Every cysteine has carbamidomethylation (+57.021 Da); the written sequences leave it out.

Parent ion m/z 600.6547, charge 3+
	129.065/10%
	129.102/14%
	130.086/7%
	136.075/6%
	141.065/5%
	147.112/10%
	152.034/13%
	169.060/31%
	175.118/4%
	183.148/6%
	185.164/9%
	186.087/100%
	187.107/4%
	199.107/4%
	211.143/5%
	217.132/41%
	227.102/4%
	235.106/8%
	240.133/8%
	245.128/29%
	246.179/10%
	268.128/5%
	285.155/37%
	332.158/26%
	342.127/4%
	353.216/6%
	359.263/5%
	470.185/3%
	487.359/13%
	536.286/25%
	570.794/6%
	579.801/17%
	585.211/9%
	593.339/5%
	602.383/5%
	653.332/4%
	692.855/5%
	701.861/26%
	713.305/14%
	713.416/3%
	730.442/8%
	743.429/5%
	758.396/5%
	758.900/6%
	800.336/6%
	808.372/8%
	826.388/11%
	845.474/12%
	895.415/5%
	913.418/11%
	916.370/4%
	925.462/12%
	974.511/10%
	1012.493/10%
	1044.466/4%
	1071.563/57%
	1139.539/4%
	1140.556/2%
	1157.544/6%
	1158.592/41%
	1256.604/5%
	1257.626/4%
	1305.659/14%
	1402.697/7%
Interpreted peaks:
- y1+, 147.112
- y2+, 246.179
- y3+, 359.263
- y4+, 487.359
- y5+, 602.383
- y6+, 730.442
- y7+, 845.474
- y8+, 974.511
- y9+, 1071.563
- y9++, 536.286
- y10+, 1158.592
- y10++, 579.801
- y11+, 1305.659
- y11++, 653.332
- y12++, 701.861
- y13++, 758.396
- b2+, 186.087
- b3+, 285.155
- y1-H2O+, 129.102
- y1-NH3+, 130.086
- y6-NH3+, 713.416
- y10-H2O++, 570.794
- y12-H2O++, 692.855
- b2-NH3+, 169.060
- b3-NH3+, 268.128
- internal-LP-CO, 183.148
- internal-PE-CO, 199.107
- internal-LP, 211.143
- internal-PF-CO, 217.132
- internal-PE, 227.102
- internal-FS, 235.106
- internal-PF, 245.128
- internal-PFS, 332.158
- internal-PED, 342.127
- internal-PEDQ, 470.185
- internal-PEDQD, 585.211
- internal-PEDQDK, 713.305
- y13++ iso1, 758.900
Proposed peptides:
#1 GQVLPFSPEDQDKIVK (prob. 99%)
Calculated monoisotopic mass: 1798.9465 Da
Intensity explained: 78%
Cleavages seen: 14 of 15
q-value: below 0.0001
Species: Mytilus edulis
Precursor neutral mass: 1798.942 Da

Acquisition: Species: Mytilus edulis. Sample conditions: material: digestive gland mitochondria; extract: phosphoprotein enrichment; treatment: normoxic control. Digestion: trypsin. The spectra were recorded on Q Exactive.